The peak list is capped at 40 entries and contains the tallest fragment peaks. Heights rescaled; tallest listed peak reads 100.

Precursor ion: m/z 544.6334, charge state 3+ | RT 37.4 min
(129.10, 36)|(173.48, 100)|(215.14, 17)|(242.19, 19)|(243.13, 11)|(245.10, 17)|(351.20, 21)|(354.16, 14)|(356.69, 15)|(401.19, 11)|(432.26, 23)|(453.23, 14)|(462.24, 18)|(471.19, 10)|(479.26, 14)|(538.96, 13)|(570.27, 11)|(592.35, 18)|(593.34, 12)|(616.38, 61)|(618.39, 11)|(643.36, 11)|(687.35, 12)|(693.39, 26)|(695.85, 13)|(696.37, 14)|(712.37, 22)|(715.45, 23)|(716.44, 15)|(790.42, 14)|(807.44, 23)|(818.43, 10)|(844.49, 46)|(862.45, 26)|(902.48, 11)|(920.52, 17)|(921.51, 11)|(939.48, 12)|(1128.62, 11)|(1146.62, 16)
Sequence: LKPM[Oxidation]PELNTLQFGK
Est. probability: 0.99
PTMs: oxidation on M4 | Calculated mass: 1630.8753 Da | Precursor mass error: +1.9 ppm | Bond coverage: 8 of 13 | Taxon: Schizosaccharomyces japonicus | Precursor neutral mass: 1630.878 Da | Order not shown by the fragments: L1-K2, P3-M4, P5-E6, F12-K14
Fragment assignments: 351.20 = y3; 479.26 = y4; 592.35 = y5; 693.39 = y6; 807.44 = y7; 920.52 = y8; 1146.62 = y10; 695.85 = y12^2+; 242.19 = b2; 712.37 = b6; 356.69 = b6^2+; 939.48 = b8; 129.10 = y1-H2O; 462.24 = y4-NH3; 790.42 = y7-NH3; 1128.62 = y10-H2O; 687.35 = y12-NH3^2+; 538.96 = precursor-NH3^3+; 471.19 = internal PM[Oxidation]PE

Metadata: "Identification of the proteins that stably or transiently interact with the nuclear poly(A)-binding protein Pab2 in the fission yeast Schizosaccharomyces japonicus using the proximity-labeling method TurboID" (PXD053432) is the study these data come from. Sample source (organism): Schizosaccharomyces japonicus. The protein sample was treated with trypsin for digestion. Note that the data were acquired on Orbitrap Fusion with HCD fragmentation.